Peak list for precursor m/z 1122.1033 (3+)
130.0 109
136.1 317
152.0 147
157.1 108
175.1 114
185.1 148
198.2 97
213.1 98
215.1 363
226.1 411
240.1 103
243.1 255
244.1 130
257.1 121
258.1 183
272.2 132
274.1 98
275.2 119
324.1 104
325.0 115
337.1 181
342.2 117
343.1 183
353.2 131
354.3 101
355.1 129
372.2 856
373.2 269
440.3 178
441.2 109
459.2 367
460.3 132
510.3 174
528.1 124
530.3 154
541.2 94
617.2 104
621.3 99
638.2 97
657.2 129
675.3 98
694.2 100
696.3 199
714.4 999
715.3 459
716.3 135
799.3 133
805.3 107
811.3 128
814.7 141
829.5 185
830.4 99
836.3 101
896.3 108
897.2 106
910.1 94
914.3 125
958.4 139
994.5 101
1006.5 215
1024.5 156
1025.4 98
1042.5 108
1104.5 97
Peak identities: none made
Candidate peptides: no peptide assigned
Measured neutral mass: 3363.288 Da

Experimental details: The origin of the sample is Mus musculus. MS instrument: Orbitrap Fusion Lumos. Fragment masses are of low resolution, good to about 0.5 m/z.